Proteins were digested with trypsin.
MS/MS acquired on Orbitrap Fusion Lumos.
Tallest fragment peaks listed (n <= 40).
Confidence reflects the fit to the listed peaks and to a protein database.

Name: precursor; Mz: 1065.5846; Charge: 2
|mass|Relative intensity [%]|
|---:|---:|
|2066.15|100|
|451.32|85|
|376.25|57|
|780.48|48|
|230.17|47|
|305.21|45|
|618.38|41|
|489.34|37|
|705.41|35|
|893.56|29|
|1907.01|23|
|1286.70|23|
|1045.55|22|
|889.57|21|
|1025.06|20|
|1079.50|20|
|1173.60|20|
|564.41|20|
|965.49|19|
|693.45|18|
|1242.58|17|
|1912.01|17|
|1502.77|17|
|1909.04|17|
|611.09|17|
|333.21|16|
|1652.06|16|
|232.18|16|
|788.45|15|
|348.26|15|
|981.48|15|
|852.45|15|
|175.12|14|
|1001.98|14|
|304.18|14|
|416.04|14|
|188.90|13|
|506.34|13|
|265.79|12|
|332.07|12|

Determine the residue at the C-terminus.
That is lysine (K).

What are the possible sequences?
(tmtpro)-AIESM(ox)EQQLSELK(tmtpro), near certain

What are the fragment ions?
cleaved tag = 305.21, a1 = 348.26, b1 = 376.25, y1 = 451.32, b2 = 489.34, y2 = 564.41, b3 = 618.38, y3 = 693.45, b4 = 705.41, y4 = 780.48, b5-CH4SO = 788.45, b5 = 852.45, y5 = 893.56, b6 = 981.48, b7-CH4SO = 1045.55, b8-CH4SO = 1173.60, b11-CH4SO = 1502.77

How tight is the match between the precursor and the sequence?
theoretical_mz=1065.5840; error=+0.5 ppm.

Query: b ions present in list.
b1, b2, b3, b4, b5 and b6.